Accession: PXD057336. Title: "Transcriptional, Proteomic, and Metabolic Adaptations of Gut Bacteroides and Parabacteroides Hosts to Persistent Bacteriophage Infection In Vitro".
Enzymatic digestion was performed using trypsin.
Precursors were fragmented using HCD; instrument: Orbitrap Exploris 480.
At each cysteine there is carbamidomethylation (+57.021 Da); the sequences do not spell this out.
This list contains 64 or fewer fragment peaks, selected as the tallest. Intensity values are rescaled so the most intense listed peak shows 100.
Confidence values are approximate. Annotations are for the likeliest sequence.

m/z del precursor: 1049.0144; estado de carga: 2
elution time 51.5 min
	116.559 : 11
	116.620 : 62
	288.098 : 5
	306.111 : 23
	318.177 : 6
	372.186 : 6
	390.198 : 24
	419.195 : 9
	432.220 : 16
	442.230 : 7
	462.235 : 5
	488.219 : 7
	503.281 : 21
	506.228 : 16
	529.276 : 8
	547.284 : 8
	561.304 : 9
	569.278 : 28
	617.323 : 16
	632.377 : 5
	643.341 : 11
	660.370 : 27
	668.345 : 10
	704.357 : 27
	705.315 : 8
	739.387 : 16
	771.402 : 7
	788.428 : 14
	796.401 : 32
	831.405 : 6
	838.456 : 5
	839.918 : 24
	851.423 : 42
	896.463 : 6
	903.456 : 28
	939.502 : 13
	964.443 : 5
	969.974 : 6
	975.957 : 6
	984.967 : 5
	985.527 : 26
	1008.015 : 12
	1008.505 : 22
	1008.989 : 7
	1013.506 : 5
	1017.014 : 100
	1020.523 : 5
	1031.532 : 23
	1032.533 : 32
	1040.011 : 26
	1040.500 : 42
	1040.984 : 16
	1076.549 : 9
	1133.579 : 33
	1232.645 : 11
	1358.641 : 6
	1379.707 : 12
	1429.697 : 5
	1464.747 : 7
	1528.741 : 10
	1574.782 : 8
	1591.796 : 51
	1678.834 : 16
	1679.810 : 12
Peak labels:
ion	m/z
b3-H2O	288.098
b3	306.111
y3	318.177
b4	419.195
y4	432.220
b5-CH4SO	442.230
b5-H2O	488.219
b5	506.228
y5	569.278
y6	668.345
y7	739.387
y15^2	796.401
y16-NH3^2	831.405
y8	838.456
y16^2	839.918
y17^2	896.463
y9	939.502
b9	964.443
y18^2	969.974
b19^2	975.957
p-CH4SO^2	1017.014
p-H2O^2	1040.011
p-NH3^2	1040.500
y10	1076.549
y11	1133.579
y12	1232.645
b13	1358.641
y13	1379.707
b15-CH4SO	1464.747
b15	1528.741
y15-NH3	1574.782
y15	1591.796
y16	1678.834
Leading candidate: ASM(+15.99)ISPDFVGHTVAVHNGNK [almost certain, 99%]
Elemental formula: C90H141N27O29S
Precursor error: +1.6 ppm
Share of listed intensity explained: 53%
Cleavages seen: 16 of 19
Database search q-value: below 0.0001
Observed mass: 2096.014 Da
Residues whose order the peaks leave open: A1-S2, P6-D7, G18-N19